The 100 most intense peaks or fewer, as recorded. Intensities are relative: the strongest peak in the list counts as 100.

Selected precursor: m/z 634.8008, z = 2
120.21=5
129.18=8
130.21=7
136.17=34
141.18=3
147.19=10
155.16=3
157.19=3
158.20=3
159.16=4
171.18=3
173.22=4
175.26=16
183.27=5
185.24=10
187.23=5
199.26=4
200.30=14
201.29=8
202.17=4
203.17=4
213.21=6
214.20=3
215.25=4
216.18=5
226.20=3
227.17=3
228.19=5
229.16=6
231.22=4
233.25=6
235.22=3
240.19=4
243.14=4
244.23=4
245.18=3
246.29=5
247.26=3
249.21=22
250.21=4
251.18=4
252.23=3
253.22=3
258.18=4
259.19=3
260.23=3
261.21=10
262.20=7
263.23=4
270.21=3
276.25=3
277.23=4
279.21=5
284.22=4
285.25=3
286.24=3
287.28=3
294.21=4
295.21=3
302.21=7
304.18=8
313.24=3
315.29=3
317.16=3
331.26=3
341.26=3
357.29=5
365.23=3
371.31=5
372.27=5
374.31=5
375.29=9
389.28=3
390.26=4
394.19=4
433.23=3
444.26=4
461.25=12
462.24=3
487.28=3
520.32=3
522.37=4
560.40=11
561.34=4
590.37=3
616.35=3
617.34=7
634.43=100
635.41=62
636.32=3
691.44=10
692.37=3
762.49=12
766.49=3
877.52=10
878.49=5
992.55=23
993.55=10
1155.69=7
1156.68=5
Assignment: IYDDAMVSQAR
How sure: 0.99
Theoretical neutral mass: 1267.5867 Da
Precursor mass error: +0.3 ppm
Share of listed intensity explained: 30%
Cleavages seen: 10 of 10
From protein: U5 small nuclear ribonucleoprotein 200 kDa helicase (LOC551530, A0A7M7MXH7)
Stretches of unproven order: none
Peak identities:
| m/z | ion |
|---|---|
| 136.17 | Imm-Y |
| 157.19 | y1-H2O |
| 175.26 | y1 |
| 228.19 | y2-H2O |
| 246.29 | y2 |
| 249.21 | a2 |
| 277.23 | b2 |
| 357.29 | y3-NH3 |
| 374.31 | y3 |
| 444.26 | y4-NH3 |
| 461.25 | y4 |
| 462.24 | y4 isotope |
| 560.40 | y5 |
| 561.34 | y5 isotope |
| 691.44 | y6 |
| 692.37 | y6 isotope |
| 762.49 | y7 |
| 877.52 | y8 |
| 878.49 | y8 isotope |
| 992.55 | y9 |
| 993.55 | y9 isotope |
| 1155.69 | y10 |
| 1156.68 | y10 isotope |

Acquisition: Sample source (organism): Apis mellifera. Digestion of the proteins employed trypsin. How were the spectra acquired? On Orbitrap Exploris 240, using HCD. Fragment tolerance: 0.5 m/z.